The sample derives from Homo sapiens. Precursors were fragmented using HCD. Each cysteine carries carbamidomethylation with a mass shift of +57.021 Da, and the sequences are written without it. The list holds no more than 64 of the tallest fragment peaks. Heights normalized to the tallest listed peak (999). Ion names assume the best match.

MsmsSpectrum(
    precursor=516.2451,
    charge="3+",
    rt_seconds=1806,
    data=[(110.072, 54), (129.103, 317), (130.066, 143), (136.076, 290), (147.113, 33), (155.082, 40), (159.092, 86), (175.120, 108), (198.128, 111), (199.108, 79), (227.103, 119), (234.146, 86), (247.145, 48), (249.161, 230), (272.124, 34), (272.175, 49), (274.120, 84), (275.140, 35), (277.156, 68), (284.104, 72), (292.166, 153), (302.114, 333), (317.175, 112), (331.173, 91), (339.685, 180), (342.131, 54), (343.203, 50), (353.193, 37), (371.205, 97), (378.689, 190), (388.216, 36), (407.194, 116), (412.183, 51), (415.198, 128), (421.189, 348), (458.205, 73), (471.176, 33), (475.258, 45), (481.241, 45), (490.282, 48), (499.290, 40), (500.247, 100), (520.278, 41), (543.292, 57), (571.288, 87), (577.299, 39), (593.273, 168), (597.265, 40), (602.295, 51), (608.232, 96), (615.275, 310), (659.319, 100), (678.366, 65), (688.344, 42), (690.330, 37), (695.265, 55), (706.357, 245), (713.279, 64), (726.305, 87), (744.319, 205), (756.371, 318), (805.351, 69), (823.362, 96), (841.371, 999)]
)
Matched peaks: 110.072 (H immonium), 129.103 (y1-H2O), 136.076 (Y immonium), 147.113 (y1), 159.092 (W immonium), 199.108 (int. PE-CO), 227.103 (int. PE), 234.146 (y2), 274.120 (int. DW-CO), 275.140 (b2-NH3), 292.166 (b2), 302.114 (int. DW), 342.131 (int. PED), 353.193 (y3-H2O), 371.205 (y3), 407.194 (b3), 412.183 (y7-H2O++), 415.198 (int. DWL), 421.189 (y7++), 471.176 (int. PEDE), 500.247 (y4), 543.292 (int. KDWL), 593.273 (b4), 597.265 (y5-H2O), 608.232 (int. PEDEH), 615.275 (y5), 678.366 (a5), 688.344 (b5-H2O), 695.265 (int. PEDEHS), 706.357 (b5), 726.305 (y6-H2O), 744.319 (y6), 823.362 (y7-H2O), 841.371 (y7)
Putative IDs:
* YKDWLPEDEHSK (prob. 99%)
Formula: C70H99N17O23; Calculated monoisotopic mass: 1545.7100 Da; Error: +2.3 ppm; Explained intensity: 66%; Protein match: Rap guanine nucleotide exchange factor 5 (RAPGEF5, Q92565); Protein positions: 158-169; Observed mass: 1545.713 Da